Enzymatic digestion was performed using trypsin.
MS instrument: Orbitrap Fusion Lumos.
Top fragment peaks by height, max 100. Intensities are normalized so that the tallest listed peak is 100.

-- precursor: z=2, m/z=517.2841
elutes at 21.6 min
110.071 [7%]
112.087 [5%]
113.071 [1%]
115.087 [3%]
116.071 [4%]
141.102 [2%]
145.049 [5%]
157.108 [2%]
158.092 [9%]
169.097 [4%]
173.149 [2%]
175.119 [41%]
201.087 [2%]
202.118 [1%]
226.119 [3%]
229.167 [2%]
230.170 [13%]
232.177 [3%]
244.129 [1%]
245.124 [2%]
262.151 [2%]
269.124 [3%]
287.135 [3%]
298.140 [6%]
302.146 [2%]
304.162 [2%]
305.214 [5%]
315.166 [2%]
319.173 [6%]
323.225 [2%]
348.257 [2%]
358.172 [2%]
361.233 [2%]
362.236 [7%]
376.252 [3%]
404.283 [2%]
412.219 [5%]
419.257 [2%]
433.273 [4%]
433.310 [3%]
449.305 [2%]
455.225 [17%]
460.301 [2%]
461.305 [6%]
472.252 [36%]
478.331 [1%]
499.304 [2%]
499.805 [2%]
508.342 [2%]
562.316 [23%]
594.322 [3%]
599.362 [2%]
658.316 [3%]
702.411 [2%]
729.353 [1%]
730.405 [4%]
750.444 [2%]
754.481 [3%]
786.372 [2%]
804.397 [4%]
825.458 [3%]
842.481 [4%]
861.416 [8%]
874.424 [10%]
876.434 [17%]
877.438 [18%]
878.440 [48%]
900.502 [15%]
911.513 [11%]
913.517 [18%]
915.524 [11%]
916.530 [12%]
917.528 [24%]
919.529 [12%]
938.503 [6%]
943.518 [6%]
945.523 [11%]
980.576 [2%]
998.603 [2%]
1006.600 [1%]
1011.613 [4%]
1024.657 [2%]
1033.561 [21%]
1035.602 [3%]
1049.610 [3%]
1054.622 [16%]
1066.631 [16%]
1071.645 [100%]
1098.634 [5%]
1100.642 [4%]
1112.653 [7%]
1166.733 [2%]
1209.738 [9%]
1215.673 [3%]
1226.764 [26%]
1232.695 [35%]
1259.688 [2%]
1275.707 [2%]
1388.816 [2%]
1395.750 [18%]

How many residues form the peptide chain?
The peptide is 7 residues long.

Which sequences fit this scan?
[+304.2071]-AGEPAER [95%]

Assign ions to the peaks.
112.087 (immonium R-NH3), 157.108 (y(1)-H2O), 158.092 (y(1)-NH3), 175.119 (y(1)), 287.135 (y(2)-NH3), 304.162 (y(2)), 305.214 (tag ion), 348.257 (a(1)), 358.172 (y(3)-NH3), 376.252 (b(1)), 433.273 (b(2)), 455.225 (y(4)-NH3), 472.252 (y(4)), 562.316 (b(3)), 658.316 (y(6)), 702.411 (a(5)), 730.405 (b(5)), 1033.561 (precursor)

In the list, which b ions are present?
b1, b2, b3 and b5.

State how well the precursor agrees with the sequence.
The calculated m/z equals 517.2835; accordingly, the error equals +1.1 ppm.

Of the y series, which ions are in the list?
y1, y2, y4 and y6.

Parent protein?
Transcription initiation factor TFIID subunit 10 (Taf10, Q8K0H5), residues 68 to 74.